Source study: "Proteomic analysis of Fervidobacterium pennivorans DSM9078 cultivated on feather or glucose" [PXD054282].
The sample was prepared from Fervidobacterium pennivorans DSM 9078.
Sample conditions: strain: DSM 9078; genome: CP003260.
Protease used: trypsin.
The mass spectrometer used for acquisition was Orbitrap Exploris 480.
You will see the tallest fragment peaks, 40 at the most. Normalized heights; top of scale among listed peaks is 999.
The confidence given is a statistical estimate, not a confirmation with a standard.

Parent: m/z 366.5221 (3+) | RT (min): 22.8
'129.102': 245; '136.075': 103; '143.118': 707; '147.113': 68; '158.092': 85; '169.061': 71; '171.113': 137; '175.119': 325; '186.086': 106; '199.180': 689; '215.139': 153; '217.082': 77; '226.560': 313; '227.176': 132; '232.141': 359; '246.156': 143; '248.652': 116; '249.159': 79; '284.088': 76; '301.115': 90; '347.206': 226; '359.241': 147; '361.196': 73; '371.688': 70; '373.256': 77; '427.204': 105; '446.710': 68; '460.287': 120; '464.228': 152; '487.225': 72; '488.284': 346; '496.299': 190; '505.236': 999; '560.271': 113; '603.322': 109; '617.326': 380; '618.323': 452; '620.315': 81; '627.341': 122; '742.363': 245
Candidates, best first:
1. AVGQDMHIAR	99%
Modified residues: none | Mass error: -0.3 ppm | Share of listed intensity explained: 32% | Bond coverage: 7 of 9 | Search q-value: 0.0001 | Precursor neutral mass: 1096.544 Da | Residues whose order the peaks leave open: A1-V2, G3-Q4
Ions assigned: 175.119 [y1], 246.156 [y2], 359.241 [y3], 496.299 [y4], 248.652 [y4^2], 627.341 [y5], 742.363 [y6], 371.688 [y6^2], 464.228 [y8^2], 171.113 [b2], 158.092 [y1-17], 427.204 [y7-17^2], 143.118 [a2], 301.115 [int. GQD]